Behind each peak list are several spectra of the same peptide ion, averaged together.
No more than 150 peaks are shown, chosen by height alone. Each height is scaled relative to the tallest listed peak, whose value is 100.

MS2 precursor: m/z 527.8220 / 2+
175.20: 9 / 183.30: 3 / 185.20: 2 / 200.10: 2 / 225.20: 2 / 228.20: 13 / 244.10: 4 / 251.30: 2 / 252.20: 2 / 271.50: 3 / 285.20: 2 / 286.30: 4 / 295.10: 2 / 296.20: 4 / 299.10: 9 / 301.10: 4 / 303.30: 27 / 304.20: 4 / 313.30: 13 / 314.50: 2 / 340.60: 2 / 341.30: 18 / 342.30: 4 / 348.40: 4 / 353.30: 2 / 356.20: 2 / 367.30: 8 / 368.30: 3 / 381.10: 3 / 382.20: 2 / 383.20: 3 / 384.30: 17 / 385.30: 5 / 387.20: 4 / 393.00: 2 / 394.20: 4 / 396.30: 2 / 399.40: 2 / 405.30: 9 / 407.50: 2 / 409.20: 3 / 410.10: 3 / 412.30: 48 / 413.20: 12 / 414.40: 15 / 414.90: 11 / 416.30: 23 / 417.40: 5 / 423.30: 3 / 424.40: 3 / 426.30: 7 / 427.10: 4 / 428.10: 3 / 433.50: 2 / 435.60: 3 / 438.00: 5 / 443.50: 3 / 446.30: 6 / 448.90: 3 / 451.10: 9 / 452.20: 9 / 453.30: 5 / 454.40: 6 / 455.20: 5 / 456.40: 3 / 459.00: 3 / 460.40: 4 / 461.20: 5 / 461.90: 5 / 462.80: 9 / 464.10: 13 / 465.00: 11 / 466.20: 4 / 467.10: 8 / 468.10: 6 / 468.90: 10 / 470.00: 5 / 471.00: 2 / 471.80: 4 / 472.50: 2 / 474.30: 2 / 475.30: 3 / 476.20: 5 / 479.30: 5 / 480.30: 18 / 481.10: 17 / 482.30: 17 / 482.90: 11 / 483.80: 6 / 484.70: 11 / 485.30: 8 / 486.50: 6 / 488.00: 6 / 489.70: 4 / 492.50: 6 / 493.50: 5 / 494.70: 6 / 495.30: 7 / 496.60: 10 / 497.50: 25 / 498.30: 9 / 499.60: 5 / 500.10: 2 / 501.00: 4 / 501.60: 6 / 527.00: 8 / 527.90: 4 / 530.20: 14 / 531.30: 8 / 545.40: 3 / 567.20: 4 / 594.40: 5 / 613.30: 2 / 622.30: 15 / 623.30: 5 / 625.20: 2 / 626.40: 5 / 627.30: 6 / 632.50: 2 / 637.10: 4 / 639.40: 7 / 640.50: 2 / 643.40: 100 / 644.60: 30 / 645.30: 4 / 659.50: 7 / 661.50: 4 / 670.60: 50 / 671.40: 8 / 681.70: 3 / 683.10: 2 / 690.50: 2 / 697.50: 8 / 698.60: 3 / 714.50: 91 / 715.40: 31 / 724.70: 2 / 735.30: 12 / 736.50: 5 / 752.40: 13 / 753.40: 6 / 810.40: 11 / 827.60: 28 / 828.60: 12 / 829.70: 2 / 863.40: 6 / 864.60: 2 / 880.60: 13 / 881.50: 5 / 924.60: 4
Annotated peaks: y1 +R 175.20, y2 +Q 303.30, y3 +I 416.30, y5 +LN 643.40, y6 +A 714.50, y7 +L 827.60, y7²⁺ 414.40, y8²⁺ +V 464.10, b3 +AGV 228.20, b4 +L 341.30, b5 +A 412.30, b7 +LN 639.40, b8 +I 752.40, b9 +Q 880.60, y2-H2O 285.20, y5-NH3 626.40, y6-NH3 697.50, a4 313.30, a5 384.30, b5+i 413.20, y3+i 417.40, b7+i 640.50, y5+i 644.60, y6-NH3+i 698.60, y6+i 715.40, b8+i 753.40, y7+i 828.60, b9+i 881.50
Shortlist:
1. AGVLALNIQR, 99%
PTMs: none; Monoisotopic mass: 1053.6295 Da; Bonds covered: 7 of 9; Protein: Probable L,D-transpeptidase YcbB (ycbB, P22525); Species: Escherichia coli

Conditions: organism=Escherichia coli. The fragments were produced by CID. The fragment scans are low resolution (about ±0.5 m/z).